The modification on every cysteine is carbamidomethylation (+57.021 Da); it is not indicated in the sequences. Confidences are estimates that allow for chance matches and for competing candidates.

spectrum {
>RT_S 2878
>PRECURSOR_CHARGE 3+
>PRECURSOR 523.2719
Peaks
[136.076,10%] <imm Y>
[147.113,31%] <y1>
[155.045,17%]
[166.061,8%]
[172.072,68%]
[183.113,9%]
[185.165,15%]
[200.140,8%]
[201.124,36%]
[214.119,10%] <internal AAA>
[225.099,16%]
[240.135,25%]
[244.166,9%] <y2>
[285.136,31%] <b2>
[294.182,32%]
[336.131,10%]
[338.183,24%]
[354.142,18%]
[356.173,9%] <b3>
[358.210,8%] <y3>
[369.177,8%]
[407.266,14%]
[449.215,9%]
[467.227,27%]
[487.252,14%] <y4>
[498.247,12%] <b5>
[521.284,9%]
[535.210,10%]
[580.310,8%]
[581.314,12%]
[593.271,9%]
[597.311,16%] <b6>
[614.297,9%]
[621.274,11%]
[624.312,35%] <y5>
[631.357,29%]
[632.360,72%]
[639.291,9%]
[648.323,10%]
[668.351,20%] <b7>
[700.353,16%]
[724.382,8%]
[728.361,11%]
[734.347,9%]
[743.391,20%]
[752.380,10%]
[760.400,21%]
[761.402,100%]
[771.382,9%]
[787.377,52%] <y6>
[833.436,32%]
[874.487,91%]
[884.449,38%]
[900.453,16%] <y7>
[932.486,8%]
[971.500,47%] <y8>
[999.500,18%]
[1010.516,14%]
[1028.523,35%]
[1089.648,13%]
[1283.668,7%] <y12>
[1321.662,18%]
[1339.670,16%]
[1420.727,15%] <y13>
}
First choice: FHAAAVAIYHENPK, probability 99%
Modified residues: none
Elemental formula: C73H106N20O19
Calculated mass: 1566.7943 Da
Precursor mass error: -0.3 ppm
Share of listed intensity explained: 25%
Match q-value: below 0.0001
Residues whose order the peaks leave open: none

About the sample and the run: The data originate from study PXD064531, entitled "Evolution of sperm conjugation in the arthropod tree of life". Experimental condition: organism: Cuerna striata; material: spermatostyles (pooled from several males); extract: SDS-PAGE gel slice, in-gel tryptic digest; fraction: gel slice 3. For digestion, trypsin was used. Tandem mass spectra were obtained on Orbitrap Fusion Lumos.